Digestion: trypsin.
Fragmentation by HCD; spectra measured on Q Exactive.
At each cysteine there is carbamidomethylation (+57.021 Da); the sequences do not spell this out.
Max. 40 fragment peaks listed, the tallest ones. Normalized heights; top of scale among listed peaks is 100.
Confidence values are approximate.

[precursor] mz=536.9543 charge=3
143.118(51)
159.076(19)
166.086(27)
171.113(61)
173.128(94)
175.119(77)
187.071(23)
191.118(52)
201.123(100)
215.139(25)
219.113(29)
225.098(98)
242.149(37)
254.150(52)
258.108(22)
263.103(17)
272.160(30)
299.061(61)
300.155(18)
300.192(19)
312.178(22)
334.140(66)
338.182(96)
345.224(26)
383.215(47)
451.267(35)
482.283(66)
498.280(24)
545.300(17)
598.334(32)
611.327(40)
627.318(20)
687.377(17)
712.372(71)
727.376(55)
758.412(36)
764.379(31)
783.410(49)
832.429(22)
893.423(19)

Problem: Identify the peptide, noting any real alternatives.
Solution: SHLLFEVATEVAHR [very strong]

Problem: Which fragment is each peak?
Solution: internal VA-CO = 143.118, internal VA = 171.113, y1 = 175.119, b2 = 225.098, internal VAT-H2O = 254.150, internal VAT = 272.160, internal EVA = 300.155, y2 = 312.178, b3 = 338.182, y3 = 383.215, b4 = 451.267, y4 = 482.283, b5 = 598.334, y5 = 611.327, y6 = 712.372, b6 = 727.376, y7 = 783.410

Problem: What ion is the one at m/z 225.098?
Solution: m/z 225.098 is labelled b2, which refers to the first 2 residues (SH), charge 1+.

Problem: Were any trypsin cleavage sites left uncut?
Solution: Missed cleavages: none.